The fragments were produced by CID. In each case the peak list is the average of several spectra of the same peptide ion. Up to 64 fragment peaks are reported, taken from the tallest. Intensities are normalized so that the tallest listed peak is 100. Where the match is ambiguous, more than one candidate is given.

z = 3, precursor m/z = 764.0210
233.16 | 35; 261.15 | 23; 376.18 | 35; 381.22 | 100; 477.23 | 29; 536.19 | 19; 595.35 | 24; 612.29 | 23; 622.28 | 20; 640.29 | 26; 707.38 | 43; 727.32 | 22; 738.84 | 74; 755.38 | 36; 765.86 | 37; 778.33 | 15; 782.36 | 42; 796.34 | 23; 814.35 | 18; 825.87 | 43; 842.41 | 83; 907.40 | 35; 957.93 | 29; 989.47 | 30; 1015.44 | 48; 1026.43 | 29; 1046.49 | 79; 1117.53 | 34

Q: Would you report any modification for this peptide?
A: Yes, as follows: carbamidomethylation on C15.

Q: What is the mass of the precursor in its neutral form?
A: The calculation (m/z − 1.00728) × 3 returns 2289.041 Da.

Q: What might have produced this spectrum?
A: FLDTYSSPDFAGFSC[Carbamidomethyl]TIPHK (firm)

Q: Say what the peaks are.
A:
y3 381.22
y5 595.35
y6 755.38
y7 842.41
y8 989.47
y9 1046.49
y10 1117.53
y13(2+) 738.84
y14(2+) 782.36
y15(2+) 825.87
y16(2+) 907.40
y17(2+) 957.93
y18(2+) 1015.44
b2 261.15
b3 376.18
b4 477.23
b5 640.29
b6 727.32
b7 814.35
b9 1026.43
b5-18 622.28
b7-18 796.34
a2 233.16
a5 612.29

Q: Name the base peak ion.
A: The peak at m/z 381.22 is the ion y3, which here means the last 3 residues (PHK), charge 1+.

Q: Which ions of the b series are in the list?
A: b2, b3, b4, b5, b6, b7 and b9.

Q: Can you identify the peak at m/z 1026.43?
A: The peak at m/z 1026.43 is b9: the first 9 residues (FLDTYSSPD), charge 1+.

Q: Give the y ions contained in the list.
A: y3, y5, y6, y7, y8, y9, y10, y13, y14, y15, y16, y17 and y18.